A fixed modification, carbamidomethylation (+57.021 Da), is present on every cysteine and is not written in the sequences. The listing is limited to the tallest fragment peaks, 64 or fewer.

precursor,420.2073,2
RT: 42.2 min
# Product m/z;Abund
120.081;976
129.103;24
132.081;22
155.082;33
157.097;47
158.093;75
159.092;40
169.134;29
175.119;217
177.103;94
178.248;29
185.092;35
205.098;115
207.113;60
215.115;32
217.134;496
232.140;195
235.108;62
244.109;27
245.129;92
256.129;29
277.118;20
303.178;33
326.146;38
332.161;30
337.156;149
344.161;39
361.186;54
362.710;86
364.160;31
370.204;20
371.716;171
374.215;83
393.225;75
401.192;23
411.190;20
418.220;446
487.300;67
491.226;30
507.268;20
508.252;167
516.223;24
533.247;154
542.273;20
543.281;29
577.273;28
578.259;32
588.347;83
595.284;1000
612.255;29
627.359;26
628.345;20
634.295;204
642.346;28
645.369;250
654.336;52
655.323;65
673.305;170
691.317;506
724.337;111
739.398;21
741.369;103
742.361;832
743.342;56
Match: PFSFEGR [secure, 99%]
PTMs: none | Molecular formula: C39H54N10O11 | Calculated monoisotopic mass: 838.3974 Da | Backbone bonds with an ion: 5 of 6 | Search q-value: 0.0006 | Stretches of unproven order: P1-F2
Fragment annotation:
m/z 120.08: imm. F
m/z 158.09: y1-NH3
m/z 175.12: y1
m/z 207.11: internal FS-CO
m/z 215.12: y2-NH3
m/z 217.13: a2
m/z 232.14: y2
m/z 235.11: internal FS
m/z 245.13: b2
m/z 277.12: internal FE
m/z 332.16: b3
m/z 361.19: y3
m/z 491.23: y4-NH3
m/z 508.25: y4
m/z 577.27: y5-H2O
m/z 578.26: y5-NH3
m/z 595.28: y5
m/z 724.34: y6-H2O

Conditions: The sample originates from Moorella thermoacetica ATCC 39073. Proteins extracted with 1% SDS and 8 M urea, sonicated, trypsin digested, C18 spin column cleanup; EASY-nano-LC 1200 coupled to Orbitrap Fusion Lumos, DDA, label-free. Recorded for this sample: strain: ATCC 39073. Proteins were proteolysed with trypsin. Fragmentation was carried out by HCD, with Orbitrap Fusion Lumos as the instrument.